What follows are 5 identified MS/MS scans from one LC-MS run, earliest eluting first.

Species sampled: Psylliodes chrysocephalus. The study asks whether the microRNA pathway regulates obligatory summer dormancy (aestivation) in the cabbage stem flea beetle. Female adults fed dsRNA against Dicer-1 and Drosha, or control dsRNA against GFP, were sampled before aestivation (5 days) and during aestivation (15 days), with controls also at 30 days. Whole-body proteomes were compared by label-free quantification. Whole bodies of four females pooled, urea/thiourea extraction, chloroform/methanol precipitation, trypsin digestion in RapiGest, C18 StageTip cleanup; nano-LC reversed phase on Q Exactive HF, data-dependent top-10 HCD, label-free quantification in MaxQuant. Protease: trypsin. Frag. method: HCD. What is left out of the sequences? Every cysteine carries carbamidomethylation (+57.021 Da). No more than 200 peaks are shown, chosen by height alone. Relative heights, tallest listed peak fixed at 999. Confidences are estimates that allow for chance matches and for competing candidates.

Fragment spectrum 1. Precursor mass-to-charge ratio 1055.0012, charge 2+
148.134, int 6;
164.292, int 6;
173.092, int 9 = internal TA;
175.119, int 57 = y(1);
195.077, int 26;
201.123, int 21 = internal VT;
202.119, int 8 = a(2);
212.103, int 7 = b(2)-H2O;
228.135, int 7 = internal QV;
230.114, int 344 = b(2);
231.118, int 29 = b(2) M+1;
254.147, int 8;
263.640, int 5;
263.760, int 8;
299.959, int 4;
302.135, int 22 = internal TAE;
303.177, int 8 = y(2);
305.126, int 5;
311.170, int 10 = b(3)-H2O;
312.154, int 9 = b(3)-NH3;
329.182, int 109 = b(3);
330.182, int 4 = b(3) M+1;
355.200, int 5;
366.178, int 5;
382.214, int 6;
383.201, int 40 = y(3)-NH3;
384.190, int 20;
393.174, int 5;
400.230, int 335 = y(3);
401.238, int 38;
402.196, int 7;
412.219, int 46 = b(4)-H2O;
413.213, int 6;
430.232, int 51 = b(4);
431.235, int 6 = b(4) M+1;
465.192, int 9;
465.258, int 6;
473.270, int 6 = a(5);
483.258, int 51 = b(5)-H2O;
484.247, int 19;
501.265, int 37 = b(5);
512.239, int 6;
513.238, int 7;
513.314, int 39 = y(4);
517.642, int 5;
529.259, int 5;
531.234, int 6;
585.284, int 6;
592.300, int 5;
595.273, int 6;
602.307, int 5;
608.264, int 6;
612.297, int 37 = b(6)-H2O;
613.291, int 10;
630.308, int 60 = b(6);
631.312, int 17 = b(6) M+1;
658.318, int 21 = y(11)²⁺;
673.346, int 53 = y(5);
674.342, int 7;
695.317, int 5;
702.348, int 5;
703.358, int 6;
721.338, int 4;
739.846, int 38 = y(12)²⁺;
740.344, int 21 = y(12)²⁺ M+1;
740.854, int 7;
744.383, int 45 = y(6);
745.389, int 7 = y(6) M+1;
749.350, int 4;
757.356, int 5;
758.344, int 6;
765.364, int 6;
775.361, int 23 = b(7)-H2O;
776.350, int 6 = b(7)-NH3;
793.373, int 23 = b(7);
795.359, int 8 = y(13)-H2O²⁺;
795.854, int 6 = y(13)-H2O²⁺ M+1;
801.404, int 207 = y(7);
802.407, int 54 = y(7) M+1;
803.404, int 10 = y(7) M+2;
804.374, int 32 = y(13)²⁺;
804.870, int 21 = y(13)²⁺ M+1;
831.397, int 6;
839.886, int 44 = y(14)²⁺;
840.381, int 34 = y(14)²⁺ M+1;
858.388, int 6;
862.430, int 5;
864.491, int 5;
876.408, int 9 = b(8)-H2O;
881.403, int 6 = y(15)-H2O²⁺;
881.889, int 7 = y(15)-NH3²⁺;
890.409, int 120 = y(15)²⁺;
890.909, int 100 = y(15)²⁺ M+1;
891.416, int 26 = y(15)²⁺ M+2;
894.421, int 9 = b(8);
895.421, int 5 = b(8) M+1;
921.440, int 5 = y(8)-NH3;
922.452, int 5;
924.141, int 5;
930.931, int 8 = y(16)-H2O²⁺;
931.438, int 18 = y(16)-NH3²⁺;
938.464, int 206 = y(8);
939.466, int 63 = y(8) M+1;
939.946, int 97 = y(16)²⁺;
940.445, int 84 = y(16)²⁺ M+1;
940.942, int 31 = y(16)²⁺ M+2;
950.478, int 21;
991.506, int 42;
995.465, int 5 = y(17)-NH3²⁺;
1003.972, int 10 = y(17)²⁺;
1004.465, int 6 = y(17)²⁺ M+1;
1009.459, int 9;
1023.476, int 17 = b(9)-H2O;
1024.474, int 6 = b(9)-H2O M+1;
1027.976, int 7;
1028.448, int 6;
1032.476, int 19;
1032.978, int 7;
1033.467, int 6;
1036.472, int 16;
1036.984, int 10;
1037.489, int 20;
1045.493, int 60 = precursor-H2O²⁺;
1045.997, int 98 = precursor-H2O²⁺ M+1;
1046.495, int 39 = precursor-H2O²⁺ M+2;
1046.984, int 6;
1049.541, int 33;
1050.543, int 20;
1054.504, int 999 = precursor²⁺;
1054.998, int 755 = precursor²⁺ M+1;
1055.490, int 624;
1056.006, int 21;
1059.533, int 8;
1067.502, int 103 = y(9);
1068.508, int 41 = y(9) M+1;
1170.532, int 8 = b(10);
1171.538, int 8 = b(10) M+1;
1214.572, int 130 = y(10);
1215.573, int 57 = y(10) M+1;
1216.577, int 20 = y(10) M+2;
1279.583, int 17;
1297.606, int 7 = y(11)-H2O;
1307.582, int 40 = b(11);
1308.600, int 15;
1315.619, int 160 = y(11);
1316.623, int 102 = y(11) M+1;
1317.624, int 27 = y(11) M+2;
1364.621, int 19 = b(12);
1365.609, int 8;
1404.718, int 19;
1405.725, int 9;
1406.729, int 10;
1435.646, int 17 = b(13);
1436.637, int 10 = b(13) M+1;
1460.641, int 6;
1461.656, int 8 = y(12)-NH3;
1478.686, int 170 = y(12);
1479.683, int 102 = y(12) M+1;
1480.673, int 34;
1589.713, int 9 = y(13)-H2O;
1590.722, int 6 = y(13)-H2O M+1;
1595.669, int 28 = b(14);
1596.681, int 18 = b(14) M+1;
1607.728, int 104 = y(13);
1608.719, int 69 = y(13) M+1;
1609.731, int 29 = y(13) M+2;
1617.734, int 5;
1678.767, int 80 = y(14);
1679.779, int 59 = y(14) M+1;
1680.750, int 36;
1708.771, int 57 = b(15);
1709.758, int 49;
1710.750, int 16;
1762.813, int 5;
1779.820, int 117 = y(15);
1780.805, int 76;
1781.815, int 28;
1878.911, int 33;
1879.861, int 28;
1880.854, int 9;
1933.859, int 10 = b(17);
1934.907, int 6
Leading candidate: TQVTAEYTFEHGACIPQR with an M+1 precursor
Match confidence: 99%

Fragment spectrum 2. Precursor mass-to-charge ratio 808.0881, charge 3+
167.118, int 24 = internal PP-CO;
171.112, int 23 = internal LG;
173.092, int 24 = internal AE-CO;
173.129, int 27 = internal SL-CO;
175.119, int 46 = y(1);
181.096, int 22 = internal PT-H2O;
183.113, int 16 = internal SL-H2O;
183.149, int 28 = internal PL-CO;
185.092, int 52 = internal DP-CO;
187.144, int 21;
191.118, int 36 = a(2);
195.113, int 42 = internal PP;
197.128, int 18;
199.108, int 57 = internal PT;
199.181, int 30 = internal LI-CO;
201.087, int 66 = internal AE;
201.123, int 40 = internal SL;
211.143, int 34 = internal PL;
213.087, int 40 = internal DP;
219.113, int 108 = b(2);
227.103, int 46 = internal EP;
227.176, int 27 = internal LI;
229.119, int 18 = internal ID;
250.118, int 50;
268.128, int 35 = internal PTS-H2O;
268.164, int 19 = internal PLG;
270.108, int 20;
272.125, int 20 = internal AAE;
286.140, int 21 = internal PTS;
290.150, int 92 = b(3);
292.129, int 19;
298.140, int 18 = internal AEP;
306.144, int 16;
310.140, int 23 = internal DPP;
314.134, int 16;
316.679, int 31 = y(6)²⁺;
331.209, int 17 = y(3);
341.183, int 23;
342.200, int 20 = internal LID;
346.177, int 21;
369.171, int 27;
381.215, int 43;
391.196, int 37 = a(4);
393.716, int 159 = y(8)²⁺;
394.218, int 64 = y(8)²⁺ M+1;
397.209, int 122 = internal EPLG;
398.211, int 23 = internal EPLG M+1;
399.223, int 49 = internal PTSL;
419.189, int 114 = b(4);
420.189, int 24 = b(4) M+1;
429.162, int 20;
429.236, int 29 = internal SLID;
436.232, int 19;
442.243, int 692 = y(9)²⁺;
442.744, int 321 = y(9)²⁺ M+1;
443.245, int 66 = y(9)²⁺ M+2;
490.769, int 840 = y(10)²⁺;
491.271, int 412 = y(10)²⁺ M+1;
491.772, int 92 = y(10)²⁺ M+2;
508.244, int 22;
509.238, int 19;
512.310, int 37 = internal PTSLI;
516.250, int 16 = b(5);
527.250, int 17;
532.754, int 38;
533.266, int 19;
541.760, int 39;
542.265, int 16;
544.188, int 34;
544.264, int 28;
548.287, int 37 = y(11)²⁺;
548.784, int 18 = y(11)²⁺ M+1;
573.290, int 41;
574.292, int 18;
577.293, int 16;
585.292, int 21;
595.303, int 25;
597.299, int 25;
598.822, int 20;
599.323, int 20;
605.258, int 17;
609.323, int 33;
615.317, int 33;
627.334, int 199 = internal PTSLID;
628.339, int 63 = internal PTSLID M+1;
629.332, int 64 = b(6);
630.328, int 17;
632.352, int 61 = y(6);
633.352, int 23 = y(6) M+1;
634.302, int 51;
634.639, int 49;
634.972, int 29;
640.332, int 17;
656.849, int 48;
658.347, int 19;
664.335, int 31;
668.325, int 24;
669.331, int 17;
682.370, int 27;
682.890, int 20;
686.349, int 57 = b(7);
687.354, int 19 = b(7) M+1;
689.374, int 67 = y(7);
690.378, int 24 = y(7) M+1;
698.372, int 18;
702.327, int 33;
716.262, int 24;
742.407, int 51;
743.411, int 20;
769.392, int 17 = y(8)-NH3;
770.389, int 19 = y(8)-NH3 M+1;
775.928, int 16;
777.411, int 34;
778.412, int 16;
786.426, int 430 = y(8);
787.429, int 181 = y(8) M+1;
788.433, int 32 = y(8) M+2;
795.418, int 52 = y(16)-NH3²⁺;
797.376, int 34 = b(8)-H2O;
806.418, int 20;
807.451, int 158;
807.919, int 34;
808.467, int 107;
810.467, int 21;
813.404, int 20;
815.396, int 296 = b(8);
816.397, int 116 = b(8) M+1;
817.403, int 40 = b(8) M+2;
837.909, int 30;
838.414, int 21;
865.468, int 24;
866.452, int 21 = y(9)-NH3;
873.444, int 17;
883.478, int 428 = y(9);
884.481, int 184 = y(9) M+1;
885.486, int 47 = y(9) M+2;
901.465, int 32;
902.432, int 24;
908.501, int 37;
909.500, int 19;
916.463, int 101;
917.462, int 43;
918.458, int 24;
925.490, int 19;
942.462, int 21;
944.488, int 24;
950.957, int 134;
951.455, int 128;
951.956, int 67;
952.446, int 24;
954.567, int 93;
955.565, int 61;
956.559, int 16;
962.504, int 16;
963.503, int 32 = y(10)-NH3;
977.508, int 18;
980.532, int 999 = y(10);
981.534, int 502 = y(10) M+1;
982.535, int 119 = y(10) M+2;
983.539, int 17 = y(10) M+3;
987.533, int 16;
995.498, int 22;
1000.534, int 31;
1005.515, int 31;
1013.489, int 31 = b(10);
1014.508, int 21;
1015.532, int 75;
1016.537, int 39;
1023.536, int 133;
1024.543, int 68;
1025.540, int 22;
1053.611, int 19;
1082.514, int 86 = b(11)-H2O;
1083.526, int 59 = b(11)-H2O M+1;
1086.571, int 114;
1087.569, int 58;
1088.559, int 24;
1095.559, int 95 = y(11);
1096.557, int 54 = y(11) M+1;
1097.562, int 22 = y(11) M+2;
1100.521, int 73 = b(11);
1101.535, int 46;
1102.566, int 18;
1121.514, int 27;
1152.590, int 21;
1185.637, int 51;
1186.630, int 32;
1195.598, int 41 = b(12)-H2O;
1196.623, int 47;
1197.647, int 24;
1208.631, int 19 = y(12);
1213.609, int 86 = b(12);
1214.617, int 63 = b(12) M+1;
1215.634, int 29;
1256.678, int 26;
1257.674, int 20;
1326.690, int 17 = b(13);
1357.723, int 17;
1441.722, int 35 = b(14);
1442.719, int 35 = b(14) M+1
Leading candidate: FAAEPLGEPTSLIDPPPGPGFGVR with an M+1 precursor
Match confidence: 99%

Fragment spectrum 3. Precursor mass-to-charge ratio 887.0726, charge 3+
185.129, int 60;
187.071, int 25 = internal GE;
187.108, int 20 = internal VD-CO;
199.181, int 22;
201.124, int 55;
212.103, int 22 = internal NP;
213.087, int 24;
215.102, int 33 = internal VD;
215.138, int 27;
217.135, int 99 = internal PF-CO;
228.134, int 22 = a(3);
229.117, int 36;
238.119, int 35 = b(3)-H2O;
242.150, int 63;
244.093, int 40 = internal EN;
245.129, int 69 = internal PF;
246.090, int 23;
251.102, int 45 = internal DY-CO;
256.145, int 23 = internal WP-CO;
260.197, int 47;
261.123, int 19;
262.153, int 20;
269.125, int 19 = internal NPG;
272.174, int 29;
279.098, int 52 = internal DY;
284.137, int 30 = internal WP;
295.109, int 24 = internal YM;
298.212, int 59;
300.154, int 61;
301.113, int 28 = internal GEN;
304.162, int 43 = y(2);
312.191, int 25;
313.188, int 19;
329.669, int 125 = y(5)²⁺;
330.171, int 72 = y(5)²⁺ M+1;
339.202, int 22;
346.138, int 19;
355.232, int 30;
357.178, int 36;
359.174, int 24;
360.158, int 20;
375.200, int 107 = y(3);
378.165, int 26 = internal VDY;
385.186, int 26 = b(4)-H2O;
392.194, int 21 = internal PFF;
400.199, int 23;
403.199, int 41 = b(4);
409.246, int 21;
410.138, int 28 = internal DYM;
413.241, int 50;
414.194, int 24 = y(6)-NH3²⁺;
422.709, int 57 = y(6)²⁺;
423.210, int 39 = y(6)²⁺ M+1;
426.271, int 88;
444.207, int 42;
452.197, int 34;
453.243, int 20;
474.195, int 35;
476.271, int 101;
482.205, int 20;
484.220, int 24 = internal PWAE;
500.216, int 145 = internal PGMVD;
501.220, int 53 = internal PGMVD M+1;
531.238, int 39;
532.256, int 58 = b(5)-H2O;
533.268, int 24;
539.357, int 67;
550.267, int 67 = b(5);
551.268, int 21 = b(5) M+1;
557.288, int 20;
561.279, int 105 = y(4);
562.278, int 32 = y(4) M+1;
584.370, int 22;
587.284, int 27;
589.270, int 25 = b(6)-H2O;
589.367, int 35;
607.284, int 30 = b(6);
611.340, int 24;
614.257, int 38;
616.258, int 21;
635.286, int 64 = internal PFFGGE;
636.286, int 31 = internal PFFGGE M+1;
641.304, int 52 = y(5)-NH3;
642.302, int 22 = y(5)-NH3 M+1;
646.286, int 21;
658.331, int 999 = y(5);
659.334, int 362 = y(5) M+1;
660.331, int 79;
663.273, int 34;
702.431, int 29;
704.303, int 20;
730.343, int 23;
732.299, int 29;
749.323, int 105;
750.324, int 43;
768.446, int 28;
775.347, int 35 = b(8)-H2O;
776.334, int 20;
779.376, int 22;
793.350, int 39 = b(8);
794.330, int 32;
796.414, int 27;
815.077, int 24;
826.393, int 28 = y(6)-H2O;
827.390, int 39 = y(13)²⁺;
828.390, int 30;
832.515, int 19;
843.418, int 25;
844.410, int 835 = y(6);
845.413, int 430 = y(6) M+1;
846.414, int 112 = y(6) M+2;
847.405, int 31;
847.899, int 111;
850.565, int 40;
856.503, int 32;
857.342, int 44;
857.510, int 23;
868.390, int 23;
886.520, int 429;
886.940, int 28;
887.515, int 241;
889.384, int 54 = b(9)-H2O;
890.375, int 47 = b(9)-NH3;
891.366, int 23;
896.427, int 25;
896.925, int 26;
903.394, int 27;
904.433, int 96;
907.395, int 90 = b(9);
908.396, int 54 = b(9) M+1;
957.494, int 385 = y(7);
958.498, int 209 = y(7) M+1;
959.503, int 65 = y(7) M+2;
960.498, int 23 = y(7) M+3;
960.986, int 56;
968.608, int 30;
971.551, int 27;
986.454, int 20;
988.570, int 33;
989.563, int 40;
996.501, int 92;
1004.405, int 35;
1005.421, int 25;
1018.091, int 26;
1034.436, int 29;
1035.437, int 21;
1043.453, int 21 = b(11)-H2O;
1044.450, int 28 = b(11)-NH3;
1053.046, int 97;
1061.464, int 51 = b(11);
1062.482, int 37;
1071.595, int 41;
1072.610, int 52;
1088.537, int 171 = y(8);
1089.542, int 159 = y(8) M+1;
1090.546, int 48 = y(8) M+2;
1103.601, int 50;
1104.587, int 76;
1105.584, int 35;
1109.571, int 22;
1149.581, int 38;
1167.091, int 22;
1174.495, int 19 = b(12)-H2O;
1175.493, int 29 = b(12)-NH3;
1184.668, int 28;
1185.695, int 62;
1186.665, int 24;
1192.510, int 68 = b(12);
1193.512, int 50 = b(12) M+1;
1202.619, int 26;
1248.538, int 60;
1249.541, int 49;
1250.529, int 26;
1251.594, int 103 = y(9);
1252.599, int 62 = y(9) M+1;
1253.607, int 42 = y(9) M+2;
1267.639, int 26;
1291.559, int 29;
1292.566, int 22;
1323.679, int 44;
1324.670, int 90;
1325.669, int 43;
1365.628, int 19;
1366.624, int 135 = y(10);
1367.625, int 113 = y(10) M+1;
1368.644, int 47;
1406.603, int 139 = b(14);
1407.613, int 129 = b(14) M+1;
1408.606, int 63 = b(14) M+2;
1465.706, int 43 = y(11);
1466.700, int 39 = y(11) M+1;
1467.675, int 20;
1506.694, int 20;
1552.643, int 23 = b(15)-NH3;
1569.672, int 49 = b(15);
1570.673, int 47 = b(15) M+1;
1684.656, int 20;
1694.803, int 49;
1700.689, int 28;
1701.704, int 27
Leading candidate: GTPFFGGENPGMVDYMIWPWAER with an M+2 precursor
Match confidence: 99%

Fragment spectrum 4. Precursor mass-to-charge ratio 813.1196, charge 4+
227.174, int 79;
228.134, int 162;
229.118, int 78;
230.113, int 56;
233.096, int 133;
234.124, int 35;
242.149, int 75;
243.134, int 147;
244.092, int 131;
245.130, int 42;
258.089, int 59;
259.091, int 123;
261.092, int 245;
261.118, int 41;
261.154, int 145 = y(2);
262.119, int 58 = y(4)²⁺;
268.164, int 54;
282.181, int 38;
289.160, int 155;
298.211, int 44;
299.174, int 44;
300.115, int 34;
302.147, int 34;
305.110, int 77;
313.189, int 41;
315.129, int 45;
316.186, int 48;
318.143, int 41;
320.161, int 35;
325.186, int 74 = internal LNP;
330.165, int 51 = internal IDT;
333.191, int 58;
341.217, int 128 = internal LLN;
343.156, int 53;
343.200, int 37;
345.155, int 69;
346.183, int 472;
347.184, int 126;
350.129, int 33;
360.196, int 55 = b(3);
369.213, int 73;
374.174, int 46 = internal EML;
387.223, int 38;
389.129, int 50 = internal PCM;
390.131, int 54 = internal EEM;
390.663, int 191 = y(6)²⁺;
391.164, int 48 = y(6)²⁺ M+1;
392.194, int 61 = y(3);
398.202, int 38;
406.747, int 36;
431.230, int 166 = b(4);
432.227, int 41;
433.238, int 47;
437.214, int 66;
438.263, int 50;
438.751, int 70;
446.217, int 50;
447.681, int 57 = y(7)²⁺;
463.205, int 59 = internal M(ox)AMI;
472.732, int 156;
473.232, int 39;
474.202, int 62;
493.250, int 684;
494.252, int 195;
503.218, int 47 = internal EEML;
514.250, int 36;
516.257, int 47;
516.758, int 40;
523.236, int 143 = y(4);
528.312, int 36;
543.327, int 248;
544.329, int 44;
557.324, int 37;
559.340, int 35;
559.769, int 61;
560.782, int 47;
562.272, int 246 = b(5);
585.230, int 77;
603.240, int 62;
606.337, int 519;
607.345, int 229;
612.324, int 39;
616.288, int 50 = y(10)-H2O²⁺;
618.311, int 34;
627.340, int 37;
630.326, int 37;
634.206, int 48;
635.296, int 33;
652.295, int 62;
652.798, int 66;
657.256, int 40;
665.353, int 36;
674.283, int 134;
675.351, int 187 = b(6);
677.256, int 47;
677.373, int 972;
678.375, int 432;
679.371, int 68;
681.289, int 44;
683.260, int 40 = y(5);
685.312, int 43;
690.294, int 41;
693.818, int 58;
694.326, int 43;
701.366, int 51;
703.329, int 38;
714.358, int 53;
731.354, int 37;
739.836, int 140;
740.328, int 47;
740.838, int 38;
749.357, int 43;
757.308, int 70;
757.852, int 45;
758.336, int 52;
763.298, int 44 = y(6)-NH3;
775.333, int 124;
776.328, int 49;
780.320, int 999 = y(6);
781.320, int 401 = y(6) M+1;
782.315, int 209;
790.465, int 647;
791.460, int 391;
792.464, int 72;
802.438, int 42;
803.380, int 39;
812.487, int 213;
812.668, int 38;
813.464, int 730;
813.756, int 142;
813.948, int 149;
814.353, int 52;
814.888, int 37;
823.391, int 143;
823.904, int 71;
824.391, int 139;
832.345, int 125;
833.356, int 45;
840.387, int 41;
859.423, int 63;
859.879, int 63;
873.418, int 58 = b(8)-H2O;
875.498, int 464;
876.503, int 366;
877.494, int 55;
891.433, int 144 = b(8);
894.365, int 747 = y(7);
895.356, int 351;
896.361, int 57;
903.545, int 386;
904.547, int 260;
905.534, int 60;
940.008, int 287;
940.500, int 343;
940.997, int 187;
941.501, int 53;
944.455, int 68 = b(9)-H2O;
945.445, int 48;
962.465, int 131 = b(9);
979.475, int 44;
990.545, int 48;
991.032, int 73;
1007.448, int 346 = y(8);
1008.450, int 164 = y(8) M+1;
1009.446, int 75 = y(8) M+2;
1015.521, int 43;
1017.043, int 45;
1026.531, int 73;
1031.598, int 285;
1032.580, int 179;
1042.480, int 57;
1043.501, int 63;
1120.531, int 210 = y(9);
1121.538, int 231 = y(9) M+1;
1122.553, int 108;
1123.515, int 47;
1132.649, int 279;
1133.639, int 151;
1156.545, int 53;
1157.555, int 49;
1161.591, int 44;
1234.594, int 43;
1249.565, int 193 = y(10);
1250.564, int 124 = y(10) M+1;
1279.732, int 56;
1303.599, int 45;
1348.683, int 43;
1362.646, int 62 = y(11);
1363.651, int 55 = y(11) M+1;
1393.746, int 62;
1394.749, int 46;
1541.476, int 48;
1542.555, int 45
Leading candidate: IVM(ox)AMIDTACSSTVEEMLELLNPCMMNK with an M+2 precursor
Match confidence: 98%

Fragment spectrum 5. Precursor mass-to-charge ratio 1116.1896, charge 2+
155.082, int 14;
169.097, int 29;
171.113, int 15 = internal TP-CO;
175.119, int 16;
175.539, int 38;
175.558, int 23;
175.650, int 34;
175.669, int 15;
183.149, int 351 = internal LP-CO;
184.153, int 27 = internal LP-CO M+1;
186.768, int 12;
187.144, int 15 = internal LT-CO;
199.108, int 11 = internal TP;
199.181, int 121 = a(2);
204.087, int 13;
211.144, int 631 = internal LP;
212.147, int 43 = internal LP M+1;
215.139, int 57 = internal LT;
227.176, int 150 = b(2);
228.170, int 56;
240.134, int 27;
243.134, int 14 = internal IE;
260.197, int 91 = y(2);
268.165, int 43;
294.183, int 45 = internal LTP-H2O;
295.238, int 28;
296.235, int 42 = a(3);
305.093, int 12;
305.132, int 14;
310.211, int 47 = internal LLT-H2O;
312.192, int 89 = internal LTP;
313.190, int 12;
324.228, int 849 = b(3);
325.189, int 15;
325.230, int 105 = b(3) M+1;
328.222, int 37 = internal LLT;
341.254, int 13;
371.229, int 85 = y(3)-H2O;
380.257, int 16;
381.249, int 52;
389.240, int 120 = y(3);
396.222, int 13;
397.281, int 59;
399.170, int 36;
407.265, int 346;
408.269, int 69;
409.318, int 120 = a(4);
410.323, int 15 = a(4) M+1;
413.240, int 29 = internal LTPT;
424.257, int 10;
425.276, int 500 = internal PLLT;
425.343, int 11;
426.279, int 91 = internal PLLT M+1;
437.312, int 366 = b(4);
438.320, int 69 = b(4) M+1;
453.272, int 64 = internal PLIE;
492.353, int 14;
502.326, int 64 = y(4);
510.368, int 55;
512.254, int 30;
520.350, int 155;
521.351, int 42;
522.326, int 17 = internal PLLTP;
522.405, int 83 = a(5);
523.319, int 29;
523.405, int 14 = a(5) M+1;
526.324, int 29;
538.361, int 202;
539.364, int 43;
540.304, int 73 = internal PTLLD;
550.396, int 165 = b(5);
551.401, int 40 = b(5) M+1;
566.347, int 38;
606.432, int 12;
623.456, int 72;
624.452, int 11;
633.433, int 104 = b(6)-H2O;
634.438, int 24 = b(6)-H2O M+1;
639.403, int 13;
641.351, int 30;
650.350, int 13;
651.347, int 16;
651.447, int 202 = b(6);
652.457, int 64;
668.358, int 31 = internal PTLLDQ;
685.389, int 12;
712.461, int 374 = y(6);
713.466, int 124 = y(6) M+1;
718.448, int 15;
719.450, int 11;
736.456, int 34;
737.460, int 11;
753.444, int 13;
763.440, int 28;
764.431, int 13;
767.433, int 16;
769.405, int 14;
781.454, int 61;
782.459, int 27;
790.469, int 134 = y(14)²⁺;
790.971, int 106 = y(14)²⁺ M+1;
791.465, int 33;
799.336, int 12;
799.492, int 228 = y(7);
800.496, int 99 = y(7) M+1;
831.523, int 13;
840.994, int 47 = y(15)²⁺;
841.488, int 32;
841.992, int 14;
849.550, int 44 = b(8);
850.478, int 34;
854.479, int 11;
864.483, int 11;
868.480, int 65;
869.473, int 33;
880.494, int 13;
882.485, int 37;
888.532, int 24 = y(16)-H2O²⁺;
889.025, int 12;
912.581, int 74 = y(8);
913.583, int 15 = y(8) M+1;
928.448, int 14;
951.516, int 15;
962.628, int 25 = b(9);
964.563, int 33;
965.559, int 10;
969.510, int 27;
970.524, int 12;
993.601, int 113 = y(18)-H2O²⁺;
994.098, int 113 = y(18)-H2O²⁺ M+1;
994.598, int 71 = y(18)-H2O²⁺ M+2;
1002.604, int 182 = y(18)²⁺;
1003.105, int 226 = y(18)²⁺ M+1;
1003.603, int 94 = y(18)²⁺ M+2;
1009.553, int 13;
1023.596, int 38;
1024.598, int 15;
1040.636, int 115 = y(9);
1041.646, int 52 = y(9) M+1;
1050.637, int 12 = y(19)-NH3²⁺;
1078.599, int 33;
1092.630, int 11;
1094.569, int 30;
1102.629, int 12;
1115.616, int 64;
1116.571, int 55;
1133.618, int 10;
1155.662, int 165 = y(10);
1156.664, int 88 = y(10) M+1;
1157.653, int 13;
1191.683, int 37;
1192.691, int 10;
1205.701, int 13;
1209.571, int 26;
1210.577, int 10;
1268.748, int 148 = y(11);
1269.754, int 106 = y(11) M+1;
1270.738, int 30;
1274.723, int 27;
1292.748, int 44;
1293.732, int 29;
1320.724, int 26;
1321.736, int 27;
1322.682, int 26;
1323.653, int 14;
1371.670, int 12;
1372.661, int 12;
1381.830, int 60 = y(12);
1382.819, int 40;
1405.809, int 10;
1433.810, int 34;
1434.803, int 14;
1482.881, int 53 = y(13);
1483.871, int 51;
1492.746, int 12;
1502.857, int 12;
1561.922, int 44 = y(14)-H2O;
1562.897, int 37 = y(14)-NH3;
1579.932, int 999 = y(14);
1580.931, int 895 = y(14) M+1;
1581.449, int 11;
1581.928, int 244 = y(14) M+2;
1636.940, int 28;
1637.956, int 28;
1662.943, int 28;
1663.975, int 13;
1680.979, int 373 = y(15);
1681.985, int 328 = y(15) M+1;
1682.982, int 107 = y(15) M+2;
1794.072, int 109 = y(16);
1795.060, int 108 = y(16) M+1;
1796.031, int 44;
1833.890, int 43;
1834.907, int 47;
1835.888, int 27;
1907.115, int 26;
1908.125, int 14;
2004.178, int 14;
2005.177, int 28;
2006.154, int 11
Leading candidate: LLPLLTPTLLDQLSPLIELK with an M+1 precursor
Match confidence: 99%